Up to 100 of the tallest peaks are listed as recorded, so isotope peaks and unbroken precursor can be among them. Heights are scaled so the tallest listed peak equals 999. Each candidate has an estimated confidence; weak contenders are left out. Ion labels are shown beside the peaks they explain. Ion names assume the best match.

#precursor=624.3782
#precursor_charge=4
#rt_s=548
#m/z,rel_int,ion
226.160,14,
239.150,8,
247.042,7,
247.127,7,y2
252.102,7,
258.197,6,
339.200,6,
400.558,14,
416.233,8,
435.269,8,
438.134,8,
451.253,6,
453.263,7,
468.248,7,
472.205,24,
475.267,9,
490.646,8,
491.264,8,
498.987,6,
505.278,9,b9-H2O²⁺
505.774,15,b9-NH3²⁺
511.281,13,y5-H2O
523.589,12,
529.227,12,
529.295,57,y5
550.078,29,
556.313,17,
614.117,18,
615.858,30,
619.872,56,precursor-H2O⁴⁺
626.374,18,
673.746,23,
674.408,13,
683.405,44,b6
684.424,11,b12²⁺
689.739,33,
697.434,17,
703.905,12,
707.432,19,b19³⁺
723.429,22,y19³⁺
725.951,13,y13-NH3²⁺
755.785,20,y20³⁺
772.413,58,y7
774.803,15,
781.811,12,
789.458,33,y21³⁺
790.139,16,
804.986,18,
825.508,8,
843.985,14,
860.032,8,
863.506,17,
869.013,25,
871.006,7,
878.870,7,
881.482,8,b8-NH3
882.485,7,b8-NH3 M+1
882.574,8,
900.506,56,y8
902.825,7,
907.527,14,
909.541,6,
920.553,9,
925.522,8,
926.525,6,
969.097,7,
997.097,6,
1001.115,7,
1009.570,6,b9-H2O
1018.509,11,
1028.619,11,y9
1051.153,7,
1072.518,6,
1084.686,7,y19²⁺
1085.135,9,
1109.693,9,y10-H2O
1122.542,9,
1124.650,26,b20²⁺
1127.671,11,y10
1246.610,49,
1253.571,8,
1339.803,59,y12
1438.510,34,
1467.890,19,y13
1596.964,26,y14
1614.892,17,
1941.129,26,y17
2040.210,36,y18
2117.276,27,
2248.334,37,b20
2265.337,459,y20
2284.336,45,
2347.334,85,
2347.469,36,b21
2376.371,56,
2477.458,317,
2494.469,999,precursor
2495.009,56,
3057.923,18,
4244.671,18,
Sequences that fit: {"KTPKVESKEKVIVKKDKPGKVE": "firm, 99%"}
Mods: none; Chemical formula: C112H200N30O33; Theoretical neutral mass: 2493.4894 Da; Error: -2.3 ppm; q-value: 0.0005; From protein: Microtubule-associated protein 1B (Map1b, P15205); Location: 576-597; Organism: Rattus norvegicus; Measured neutral mass: 2493.484 Da; Residues the ladder does not order: S7-K8, V11-I12, D16-K17, P18-G19

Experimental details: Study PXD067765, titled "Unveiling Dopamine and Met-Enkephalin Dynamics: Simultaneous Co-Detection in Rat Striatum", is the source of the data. The sample material stems from Rattus norvegicus. Digestion: none; peptides measured without protease treatment. Spectra were acquired on timsTOF Pro 2.